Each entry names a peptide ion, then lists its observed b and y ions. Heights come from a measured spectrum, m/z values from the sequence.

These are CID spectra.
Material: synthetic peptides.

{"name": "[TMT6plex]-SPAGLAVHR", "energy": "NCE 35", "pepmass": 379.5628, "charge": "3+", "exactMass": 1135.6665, "ions": [[156.593, 7, "y2²⁺"], [175.119, 18, "y1"], [206.127, 14, "y3²⁺"], [241.645, 32, "y4²⁺"], [298.187, 15, "y5²⁺"], [312.178, 42, "y2"], [317.202, 5, "b1"], [326.698, 18, "y6²⁺"], [362.217, 9, "y7²⁺"], [411.246, 77, "y3"], [414.255, 2, "b2"], [481.785, 2, "b8²⁺"], [482.283, 100, "y4"], [485.292, 14, "b3"], [542.314, 90, "b4"], [595.367, 3, "y5"], [652.389, 6, "y6"], [655.398, 31, "b5"], [726.435, 15, "b6"], [825.503, 4, "b7"]]}

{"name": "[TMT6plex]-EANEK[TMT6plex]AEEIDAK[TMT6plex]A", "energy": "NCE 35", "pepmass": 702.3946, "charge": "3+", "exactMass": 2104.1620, "ions": [[359.213, 6, "b1"], [430.250, 5, "b2"], [447.313, 7, "y2"], [502.777, 2, "y7²⁺"], [515.800, 16, "b5²⁺"], [518.350, 52, "y3"], [538.295, 1, "y8²⁺"], [544.293, 6, "b3"], [551.319, 14, "b6²⁺"], [615.840, 35, "b7²⁺"], [633.377, 17, "y4"], [673.335, 26, "b4"], [680.361, 74, "b8²⁺"], [716.924, 16, "y9²⁺"], [736.904, 19, "b9²⁺"], [746.461, 12, "y5"], [781.445, 5, "y10²⁺"], [794.417, 100, "b10²⁺"], [829.935, 10, "b11²⁺"], [838.467, 9, "y11²⁺"], [873.986, 26, "y12²⁺"], [875.504, 17, "y6"], [1004.546, 5, "y7"], [1030.593, 1, "b5"], [1075.583, 6, "y8"], [1230.673, 2, "b7"], [1359.716, 2, "b8"], [1432.841, 2, "y9"], [1587.827, 1, "b10"]]}

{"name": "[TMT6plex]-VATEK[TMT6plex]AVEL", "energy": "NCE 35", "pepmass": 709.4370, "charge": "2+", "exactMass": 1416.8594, "ions": [[329.239, 11, "b1"], [400.276, 6, "b2"], [494.316, 15, "b5²⁺"], [501.323, 3, "b3"], [529.834, 50, "b6²⁺"], [579.368, 59, "b7²⁺"], [630.366, 19, "b4"], [643.890, 100, "b8²⁺"], [788.508, 10, "y5"], [917.551, 4, "y6"], [1018.598, 9, "y7"], [1058.661, 2, "b6"], [1089.635, 21, "y8"]]}

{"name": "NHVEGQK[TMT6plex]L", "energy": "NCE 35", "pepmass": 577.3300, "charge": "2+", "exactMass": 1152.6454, "ions": [[252.109, 63, "b2"], [333.154, 10, "b6²⁺"], [351.178, 50, "b3"], [451.779, 5, "y6²⁺"], [480.220, 88, "b4"], [489.360, 37, "y2"], [511.783, 100, "b7²⁺"], [520.309, 48, "y7²⁺"], [537.242, 10, "b5"], [617.418, 12, "y3"], [665.300, 3, "b6"], [674.440, 25, "y4"], [803.482, 45, "y5"], [902.551, 25, "y6"]]}